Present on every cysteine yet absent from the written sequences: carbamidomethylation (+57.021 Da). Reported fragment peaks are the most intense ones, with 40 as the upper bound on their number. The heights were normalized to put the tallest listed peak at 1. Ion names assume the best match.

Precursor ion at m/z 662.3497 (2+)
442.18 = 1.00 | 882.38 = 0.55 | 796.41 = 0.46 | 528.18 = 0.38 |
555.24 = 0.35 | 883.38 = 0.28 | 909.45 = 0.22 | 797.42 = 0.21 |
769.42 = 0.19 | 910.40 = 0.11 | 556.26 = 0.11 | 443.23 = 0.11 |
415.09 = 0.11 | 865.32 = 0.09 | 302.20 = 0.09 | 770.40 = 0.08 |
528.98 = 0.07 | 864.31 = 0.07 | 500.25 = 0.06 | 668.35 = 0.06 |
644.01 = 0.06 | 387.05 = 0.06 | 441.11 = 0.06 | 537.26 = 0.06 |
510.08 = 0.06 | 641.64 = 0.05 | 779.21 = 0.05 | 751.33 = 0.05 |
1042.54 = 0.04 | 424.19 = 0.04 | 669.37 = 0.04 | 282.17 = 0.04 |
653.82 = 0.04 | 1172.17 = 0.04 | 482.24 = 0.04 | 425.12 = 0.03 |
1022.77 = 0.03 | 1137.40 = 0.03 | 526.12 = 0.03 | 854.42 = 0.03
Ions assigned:
m/z 282.17: y2
m/z 442.18: y3
m/z 555.24: y4
m/z 668.35: y5
m/z 796.41: y6
m/z 909.45: y7
m/z 302.20: b3
m/z 415.09: b4
m/z 528.18: b5
m/z 769.42: b7
m/z 882.38: b8
m/z 1042.54: b9
m/z 424.19: y3-H2O
m/z 537.26: y4-H2O
m/z 510.08: b5-H2O
m/z 751.33: b7-H2O
m/z 864.31: b8-H2O
m/z 865.32: b8-NH3
m/z 500.25: a5
m/z 854.42: a8
m/z 443.23: y3 13C
m/z 556.26: y4 13C
m/z 770.40: b7 13C
m/z 797.42: y6 13C
m/z 883.38: b8 13C
m/z 910.40: y7 13C
Putative peptide: GEDLIQILCEK[Label:13C(6)], near certain, 99%
Calculated monoisotopic mass: 1322.6847 Da | Error: +0.1 ppm | Intensity explained: 88% | Source protein: Hematopoietic progenitor cell antigen CD34 (Cd34, Q64314) | Taxon: Mus musculus | Observed mass: 1322.685 Da

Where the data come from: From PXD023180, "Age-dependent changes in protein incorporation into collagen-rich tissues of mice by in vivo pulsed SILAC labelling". Sample: Mus musculus. The sample: treatment: pulsed SILAC heavy lysine diet. Proteins were cut into peptides with trypsin. Fragmentation was carried out by CID. Fragments were measured at unit resolution, so match them within 0.5 m/z.